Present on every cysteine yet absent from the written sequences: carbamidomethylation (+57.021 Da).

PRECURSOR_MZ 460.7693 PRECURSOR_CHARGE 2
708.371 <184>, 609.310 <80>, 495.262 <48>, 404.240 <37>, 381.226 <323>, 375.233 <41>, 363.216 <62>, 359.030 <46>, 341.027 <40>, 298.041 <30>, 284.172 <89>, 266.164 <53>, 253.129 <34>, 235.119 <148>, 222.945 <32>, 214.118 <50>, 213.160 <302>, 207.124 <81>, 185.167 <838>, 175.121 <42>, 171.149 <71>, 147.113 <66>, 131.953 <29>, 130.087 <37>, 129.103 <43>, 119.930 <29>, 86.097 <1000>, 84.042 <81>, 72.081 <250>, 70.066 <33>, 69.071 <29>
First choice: IVVNNPHK
Probability: 99%
Chemical formula: C41H69N13O11
Cleavages seen: 6 of 7
Protein: ATP-dependent 6-phosphofructokinase (pfkA, Q97RC6)
Location: 315-322
Neutral mass: 919.524 Da
Residues whose order the peaks leave open: I1-V2
Fragment assignments:
mz,ion
70.066,imm P
72.081,imm V
86.097,imm L/I
129.103,y1-H2O
130.087,y1-NH3
147.113,y1
185.167,a2
207.124,int. PH-CO
213.160,b2
214.118,int. VN
235.119,int. PH
266.164,y2-H2O
284.172,y2
363.216,y3-H2O
381.226,y3
495.262,y4
609.310,y5
708.371,y6

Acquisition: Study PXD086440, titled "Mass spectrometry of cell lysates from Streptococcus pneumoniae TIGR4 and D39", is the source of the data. Organisms in this study: Streptococcus pneumoniae TIGR4 and Streptococcus pneumoniae D39. Protease: trypsin. Tandem mass spectra were obtained on Q Exactive HF.